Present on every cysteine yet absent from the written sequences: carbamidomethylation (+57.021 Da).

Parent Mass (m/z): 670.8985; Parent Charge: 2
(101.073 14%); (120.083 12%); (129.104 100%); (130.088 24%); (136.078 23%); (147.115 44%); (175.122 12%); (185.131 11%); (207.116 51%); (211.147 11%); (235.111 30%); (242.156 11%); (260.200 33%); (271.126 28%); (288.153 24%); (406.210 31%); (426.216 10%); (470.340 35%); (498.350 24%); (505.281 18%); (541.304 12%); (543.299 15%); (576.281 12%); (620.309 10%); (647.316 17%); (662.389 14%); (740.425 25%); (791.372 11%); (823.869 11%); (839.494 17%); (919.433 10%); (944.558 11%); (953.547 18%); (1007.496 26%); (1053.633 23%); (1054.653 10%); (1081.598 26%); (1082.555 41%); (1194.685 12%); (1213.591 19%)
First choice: MRPILEVNQLK
Reliability: 0.99
Elemental formula: C59H105N17O16S | Error: +13.3 ppm | Intensity explained: 44% | Backbone bonds with an ion: 6 of 10 | Precursor neutral mass: 1339.782 Da
Annotation:
mz,ion
101.073,immonium Q
129.104,y1-H2O
130.088,y1-NH3
147.115,y1
260.200,y2
271.126,b2-NH3
288.153,b2
541.304,b9 2+
662.389,precursor-NH3 2+
740.425,b6
839.494,b7
953.547,b8
1081.598,b9
1194.685,b10
Apparently also in the isolation window: SFLQGWKDEEGNDVSSGR/3 at m/z 670.99, with y1 175.122, b2 235.111, y4 406.210, y5 505.281, y6 620.309, y8 791.372

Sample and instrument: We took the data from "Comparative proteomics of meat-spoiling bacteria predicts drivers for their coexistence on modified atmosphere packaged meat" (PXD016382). Sample details: material: bacterial cells; medium: meat simulation medium; time: exponential growth phase. Digest: trypsin. Data were collected with HCD fragmentation on Q Exactive HF-X.